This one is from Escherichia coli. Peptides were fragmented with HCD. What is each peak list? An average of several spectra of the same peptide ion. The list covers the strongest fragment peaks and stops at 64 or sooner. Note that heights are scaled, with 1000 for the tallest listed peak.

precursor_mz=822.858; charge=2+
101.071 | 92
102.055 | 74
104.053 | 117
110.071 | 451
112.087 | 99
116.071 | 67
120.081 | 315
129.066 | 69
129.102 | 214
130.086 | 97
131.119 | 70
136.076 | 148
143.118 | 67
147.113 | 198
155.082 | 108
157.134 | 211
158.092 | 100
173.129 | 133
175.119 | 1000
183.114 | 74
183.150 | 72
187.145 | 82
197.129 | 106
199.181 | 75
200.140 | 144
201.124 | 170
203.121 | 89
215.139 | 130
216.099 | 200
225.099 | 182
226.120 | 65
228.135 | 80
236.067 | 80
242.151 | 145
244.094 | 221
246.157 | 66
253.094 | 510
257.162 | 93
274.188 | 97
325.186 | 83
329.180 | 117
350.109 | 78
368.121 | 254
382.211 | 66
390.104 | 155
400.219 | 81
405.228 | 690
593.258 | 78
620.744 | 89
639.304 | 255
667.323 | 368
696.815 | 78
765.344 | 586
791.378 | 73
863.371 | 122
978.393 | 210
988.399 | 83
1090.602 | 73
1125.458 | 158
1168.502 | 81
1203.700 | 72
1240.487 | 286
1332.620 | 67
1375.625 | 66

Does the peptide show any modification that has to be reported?
Yes. What should be reported: a sodium ion in place of a proton on D9.

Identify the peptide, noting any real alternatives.
DHDFAAIADFDMVR and a sodium ion in place of a proton (+21.982 Da), position not fixed by the fragments
Confidence: secure

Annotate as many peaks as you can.
104.053 imm. M, 110.071 imm. H, 112.087 imm. R-NH3, 120.081 imm. F, 158.092 y1-NH3, 175.119 y1, 225.099 a2, 253.094 b2, 257.162 y2-NH3, 274.188 y2, 350.109 b3-H2O, 368.121 b3, 405.228 y3, 620.744 b11++, 639.304 y11++, 667.323 y5, 696.815 y12++, 765.344 y13++, 978.393 b9, 1125.458 b10, 1240.487 b11

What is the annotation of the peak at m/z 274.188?
Assignment for m/z 274.188: y2, i.e. the last 2 residues (VR), charge 1+.

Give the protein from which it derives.
Purine nucleoside phosphorylase DeoD-type (deoD, P0ABP8), residues 123 to 136.

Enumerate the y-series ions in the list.
y1, y2, y3, y5, y11, y12 and y13.

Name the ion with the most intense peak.
The annotation at m/z 175.119 is y1, which stands for the last residue (R), charge 1+.